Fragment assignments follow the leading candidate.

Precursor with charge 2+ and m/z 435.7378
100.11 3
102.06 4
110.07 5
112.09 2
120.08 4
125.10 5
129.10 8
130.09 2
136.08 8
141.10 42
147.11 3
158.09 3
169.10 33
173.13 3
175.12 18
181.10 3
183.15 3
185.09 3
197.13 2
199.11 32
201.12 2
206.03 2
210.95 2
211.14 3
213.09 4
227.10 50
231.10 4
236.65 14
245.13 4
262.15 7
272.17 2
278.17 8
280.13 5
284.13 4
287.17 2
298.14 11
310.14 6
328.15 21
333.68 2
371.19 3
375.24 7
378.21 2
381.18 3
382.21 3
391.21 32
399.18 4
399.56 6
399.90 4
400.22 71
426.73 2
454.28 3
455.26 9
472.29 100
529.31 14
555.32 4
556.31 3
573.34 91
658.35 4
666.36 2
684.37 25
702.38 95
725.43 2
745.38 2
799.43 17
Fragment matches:
ion	m/z
Imm-E	102.06
Imm-R-NH3	112.09
a2	141.10
y1-NH3	158.09
b2	169.10
LS-CO internal	173.13
y1	175.12
TP-H2O internal	181.10
PL-CO internal	183.15
TP internal	199.11
LS internal	201.12
PL internal	211.14
ET-H2O internal	213.09
PE internal	227.10
ET internal	231.10
y4++	236.65
y2-NH3	245.13
y2	262.15
y5-H2O++	278.17
b3-H2O	280.13
y5++	287.17
b3	298.14
PET-H2O internal	310.14
PET internal	328.15
a4	371.19
y3	375.24
b4-H2O	381.18
y7-H2O++	391.21
b4	399.18
y7++	400.22
precursor-H2O++	426.73
y4-H2O	454.28
y4-NH3	455.26
y4	472.29
y5-H2O	555.32
y5-NH3	556.31
y5	573.34
y6-H2O	684.37
y6	702.38
y7	799.43
Likeliest peptide: APETPLSR
Confidence: 0.99
Chemical formula: C37H63N11O13
Precursor error: +0.4 ppm
Share of listed intensity explained: 89%
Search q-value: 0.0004
Protein match: IQ domain-containing protein N (IQCN, Q9H0B3)
Location: 293-300
Protein's organism: Homo sapiens
Residues the ladder does not order: none

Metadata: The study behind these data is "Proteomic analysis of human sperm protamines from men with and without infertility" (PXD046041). The sample was taken from Homo sapiens. Hypotonic sperm lysis, reduction/alkylation, HCl acid extraction and TCA precipitation of protamines; SDS-PAGE protamine 1/2 bands digested with trypsin, chymotrypsin or elastase; nanoLC C18 30 min gradient, Orbitrap Fusion Lumos data-dependent MS/MS. Conditions of this sample: material: sperm; extract: acid-extracted protamines, gel bands of protamine 1 and 2. The digest was prepared with trypsin. Spectra from Orbitrap Fusion Lumos.